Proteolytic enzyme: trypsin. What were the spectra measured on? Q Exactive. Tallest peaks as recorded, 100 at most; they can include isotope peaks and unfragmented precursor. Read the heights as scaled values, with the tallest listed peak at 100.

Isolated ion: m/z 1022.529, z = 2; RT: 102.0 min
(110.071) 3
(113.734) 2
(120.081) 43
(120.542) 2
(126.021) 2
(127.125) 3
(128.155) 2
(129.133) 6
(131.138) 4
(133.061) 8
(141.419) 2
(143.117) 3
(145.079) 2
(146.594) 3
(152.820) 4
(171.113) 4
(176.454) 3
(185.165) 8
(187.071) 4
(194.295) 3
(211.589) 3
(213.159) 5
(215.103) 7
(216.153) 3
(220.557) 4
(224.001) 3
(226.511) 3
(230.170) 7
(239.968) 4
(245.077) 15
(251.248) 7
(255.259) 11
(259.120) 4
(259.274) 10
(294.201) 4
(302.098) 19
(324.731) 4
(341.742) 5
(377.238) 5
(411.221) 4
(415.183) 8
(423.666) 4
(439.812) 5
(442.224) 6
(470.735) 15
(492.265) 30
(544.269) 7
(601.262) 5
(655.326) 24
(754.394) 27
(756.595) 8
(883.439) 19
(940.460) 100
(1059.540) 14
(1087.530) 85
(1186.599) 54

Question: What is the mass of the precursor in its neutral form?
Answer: 2043.043 Da, the result of (m/z minus 1.00728) times 2.

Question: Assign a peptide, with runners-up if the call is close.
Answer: (+229.16)-FDYVEGFVIVDEGLVN - confident

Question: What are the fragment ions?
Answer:
  120.081 Imm-F
  127.125 reporter ion
  129.133 reporter ion
  131.138 reporter ion
  133.061 y1
  143.117 internal GL-CO
  171.113 internal GL
  185.165 internal VI-CO
  187.071 internal EG
  213.159 internal VI
  215.103 y2-NH3
  230.170 tag ion
  245.077 internal DE
  302.098 internal DEG
  377.238 b1
  415.183 internal DEGL
  492.265 b2
  655.326 b3
  754.394 b4
  883.439 b5
  940.460 b6
  1059.540 a7
  1087.530 b7
  1186.599 b8

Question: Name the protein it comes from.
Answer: cytokinin dehydrogenase (KIW84_050497, A0A9D5ACI4, Pisum sativum), residues 276 to 291; the same sequence is also encoded elsewhere (other genes: 1).

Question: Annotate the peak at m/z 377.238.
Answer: Identity of m/z 377.238: b1 - the first residue (F), charge 1+.

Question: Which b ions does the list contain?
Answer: b1, b2, b3, b4, b5, b6, b7 and b8.

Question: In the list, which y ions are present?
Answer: y1.